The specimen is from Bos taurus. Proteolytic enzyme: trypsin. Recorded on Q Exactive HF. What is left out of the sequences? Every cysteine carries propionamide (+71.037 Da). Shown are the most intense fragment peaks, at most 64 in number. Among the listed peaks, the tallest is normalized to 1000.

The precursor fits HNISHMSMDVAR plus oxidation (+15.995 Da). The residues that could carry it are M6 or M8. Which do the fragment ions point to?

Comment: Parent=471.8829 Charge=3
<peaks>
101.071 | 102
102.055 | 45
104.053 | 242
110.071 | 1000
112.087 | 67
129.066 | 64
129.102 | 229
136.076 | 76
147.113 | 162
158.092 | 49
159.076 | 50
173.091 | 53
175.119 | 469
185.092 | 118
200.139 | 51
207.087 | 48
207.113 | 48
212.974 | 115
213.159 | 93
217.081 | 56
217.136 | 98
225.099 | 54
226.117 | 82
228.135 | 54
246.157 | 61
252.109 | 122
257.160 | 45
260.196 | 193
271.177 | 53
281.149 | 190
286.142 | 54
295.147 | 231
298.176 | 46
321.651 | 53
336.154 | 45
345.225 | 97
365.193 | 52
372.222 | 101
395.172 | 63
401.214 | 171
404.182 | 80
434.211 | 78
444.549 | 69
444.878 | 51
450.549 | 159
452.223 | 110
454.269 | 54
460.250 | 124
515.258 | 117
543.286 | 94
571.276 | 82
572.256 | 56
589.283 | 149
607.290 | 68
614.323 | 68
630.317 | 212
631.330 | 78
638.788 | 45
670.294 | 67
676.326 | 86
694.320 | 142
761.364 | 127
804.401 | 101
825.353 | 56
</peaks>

The site that agrees with y(5) at 607.290 and y(6) at 694.320 is M8 and not M6. Site assignment: M8 (HNISHMSM(+15.99)DVAR).

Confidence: 0.99
Matched peaks: 175.12 is y(1), 246.16 is y(2), 345.23 is y(3), 460.25 is y(4), 607.29 is y(5), 694.32 is y(6), 825.35 is y(7), 638.79 is y(11)^2, 252.11 is b(2), 365.19 is b(3), 452.22 is b(4), 589.28 is b(5), 295.15 is b(5)^2, 404.18 is b(7)^2, 158.09 is y(1)-NH3, 543.29 is y(5)-CH4SO, 630.32 is y(6)-CH4SO, 761.36 is y(7)-CH4SO, 434.21 is b(4)-H2O, 571.28 is b(5)-H2O, 572.26 is b(5)-NH3, 286.14 is b(5)-H2O^2, 395.17 is b(7)-H2O^2, 450.55 is p-CH4SO^3, 200.14 is int NI-CO, 207.09 is int SH-H2O, 225.10 is int SH, 228.14 is int NI, 104.05 is Imm-M, 110.07 is Imm-H, 112.09 is Imm-R-NH3
Likely interfering peptide: AFHNEAQVNPER (3+), giving 401.21 is y(3), 515.26 is y(4), 614.32 is y(5), 670.29 is b(6)